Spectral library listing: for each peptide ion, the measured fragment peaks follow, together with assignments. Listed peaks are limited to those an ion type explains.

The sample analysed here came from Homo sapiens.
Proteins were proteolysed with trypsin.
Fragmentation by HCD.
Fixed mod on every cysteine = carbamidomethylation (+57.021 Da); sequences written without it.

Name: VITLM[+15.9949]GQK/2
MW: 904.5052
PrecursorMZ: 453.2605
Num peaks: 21
129.102 17 y1-H2O
130.087 12 y1-NH3
147.113 22 y1
185.165 92 a2
213.160 18 b2
258.145 24 y2-NH3
296.197 2 b3-H2O
315.167 2 y3-NH3
332.193 16 y3
333.122 5 int. M[+15.9949]GQ
415.230 18 y4-CH4SO
479.229 16 y4
528.316 9 y5-CH4SO
592.315 14 y5
629.363 88 y6-CH4SO
675.347 2 y6-H2O
676.332 4 y6-NH3
693.361 100 y6
742.446 9 y7-CH4SO
788.429 3 y7-H2O
806.443 12 y7
Posterior probability: 99%

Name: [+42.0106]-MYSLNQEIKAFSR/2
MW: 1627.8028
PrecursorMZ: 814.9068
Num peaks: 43
136.075 95 imm(Y)
146.063 8 a1
174.058 5 b1
175.118 12 y1
223.107 9 int. YS-CO
233.091 23 int. YS-H2O
243.107 8 int. NQ
251.101 11 int. YS
262.150 22 y2
337.120 49 b2
372.150 4 int. NQE
396.156 4 a3
406.141 84 b3-H2O
409.217 34 y3
424.151 39 b3
478.225 3 int. YSLN
480.255 55 y4
489.770 3 y8 2+
519.225 22 b4-H2O
537.234 5 b4
546.794 22 y9 2+
603.337 20 y10 2+
608.350 44 y5
638.336 3 y11-NH3 2+
646.848 29 y11 2+
719.377 4 y12-H2O 2+
719.866 4 y12-NH3 2+
721.432 39 y6
728.380 41 y12 2+
779.333 11 b6
805.894 5 precursor-H2O 2+
806.399 14 precursor-NH3 2+
850.474 44 y7
908.380 10 b7
961.510 10 y8-NH3
978.535 41 y8
1075.546 34 y9-NH3
1092.576 100 y9
1205.660 29 y10
1220.588 5 b10
1275.673 14 y11-NH3
1292.691 37 y11
1455.753 8 y12
Posterior probability: 99%